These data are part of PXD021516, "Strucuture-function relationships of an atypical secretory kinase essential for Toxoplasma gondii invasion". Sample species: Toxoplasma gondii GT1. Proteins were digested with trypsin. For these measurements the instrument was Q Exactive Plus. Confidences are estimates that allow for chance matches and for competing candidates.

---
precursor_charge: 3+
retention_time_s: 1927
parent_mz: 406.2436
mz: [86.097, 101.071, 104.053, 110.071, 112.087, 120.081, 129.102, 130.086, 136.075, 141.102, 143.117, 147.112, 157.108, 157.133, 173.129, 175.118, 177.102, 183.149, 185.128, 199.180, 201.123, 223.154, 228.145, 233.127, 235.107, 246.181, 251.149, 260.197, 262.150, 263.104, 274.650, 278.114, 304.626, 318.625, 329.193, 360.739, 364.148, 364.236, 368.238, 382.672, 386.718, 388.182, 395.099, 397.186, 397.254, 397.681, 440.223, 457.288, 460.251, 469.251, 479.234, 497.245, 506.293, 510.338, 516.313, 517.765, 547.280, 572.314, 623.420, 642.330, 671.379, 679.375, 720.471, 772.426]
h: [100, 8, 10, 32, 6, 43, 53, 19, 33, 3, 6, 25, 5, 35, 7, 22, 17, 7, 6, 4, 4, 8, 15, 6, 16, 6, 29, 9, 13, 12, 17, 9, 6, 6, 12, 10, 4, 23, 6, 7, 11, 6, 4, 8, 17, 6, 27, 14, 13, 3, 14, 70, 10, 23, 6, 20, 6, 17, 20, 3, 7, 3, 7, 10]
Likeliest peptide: RAPDGPLLHIK 99%
Modifications: none | Theoretical neutral mass: 1215.7088 Da | Precursor mass error: +0.1 ppm | Matched intensity: 46% | Cleavages seen: 8 of 10 | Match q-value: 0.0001 | From protein: Uncharacterized protein (TGGT1_249970, S7V0B0) | Position in protein: 14-24 | Organism: Toxoplasma gondii | Measured neutral mass: 1215.709 Da | Order not fixed by the main ion series: R1-A2, P3-D4
Fragment ions:
  86.097 Imm-L/I
  497.245 b5
  129.102 y1-H2O
  110.071 Imm-H
  440.223 b4
  147.112 y1
  510.338 y4
  623.420 y5
  130.086 y1-NH3
  397.254 y3
  228.145 b2
  479.234 b5-H2O
  360.739 y6++
  260.197 y2
  720.471 y6
  112.087 Imm-R-NH3
  469.251 a5